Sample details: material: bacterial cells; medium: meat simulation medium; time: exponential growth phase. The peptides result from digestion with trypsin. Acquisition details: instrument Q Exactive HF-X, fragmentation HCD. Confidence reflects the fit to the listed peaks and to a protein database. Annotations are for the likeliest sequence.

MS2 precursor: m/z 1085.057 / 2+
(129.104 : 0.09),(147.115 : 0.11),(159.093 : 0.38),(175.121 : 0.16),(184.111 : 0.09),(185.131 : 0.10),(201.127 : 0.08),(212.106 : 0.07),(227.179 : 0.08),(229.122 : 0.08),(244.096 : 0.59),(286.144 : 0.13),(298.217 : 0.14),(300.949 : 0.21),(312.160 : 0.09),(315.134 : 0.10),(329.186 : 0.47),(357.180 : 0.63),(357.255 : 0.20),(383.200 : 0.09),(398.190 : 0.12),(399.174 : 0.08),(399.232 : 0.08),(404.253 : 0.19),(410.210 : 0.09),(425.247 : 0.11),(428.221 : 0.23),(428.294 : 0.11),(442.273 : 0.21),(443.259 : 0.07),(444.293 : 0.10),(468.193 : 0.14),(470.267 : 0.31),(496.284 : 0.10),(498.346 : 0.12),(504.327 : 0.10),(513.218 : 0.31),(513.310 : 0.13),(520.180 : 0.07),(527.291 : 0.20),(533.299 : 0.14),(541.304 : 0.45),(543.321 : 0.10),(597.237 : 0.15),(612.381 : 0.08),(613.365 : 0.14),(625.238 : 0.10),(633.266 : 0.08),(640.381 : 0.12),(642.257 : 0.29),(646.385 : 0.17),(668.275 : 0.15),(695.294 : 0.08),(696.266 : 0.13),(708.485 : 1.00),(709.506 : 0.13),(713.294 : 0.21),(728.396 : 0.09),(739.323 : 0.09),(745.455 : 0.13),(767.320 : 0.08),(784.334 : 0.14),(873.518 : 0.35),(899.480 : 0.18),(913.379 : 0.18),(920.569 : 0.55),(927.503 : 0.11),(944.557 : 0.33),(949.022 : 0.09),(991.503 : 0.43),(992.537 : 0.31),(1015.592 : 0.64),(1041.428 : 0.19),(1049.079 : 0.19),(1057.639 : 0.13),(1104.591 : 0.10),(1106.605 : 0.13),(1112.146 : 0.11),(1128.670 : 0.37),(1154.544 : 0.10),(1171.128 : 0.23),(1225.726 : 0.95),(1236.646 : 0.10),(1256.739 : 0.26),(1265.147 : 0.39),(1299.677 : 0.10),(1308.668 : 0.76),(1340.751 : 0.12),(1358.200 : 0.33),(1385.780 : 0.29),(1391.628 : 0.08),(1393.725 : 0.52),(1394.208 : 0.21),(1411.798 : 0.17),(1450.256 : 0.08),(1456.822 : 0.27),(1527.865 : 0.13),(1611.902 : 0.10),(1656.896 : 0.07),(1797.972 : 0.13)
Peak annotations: 147.115 -> y1 +K, 404.253 -> y4 +GTV, 533.299 -> y5 +E, 646.385 -> y6 +L, 745.455 -> y7 +V, 873.518 -> y9 +GA, 944.557 -> y10 +A, 1015.592 -> y11 +A, 1128.670 -> y12 +I, 1256.739 -> y13 +Q, 1385.780 -> y14 +E, 1456.822 -> y15 +A, 1527.865 -> y16 +A, 1656.896 -> y17 +E, 212.106 -> b2 +(cam)-GP, 398.190 -> b3 +W, 513.218 -> b4 +D, 642.257 -> b5 +E, 713.294 -> b6 +A, 784.334 -> b7 +A, 913.379 -> b8 +E, 1041.428 -> b9 +Q, 1154.544 -> b10 +I, 129.104 -> y1-18, 695.294 -> b6-18, 184.111 -> a2, 399.174 -> internal PWD, 399.232 -> internal VLEG, 159.093 -> Imm-W
Top candidate: (cam)-GPWDEAAEQIAAGAVLEGTVK - 0.45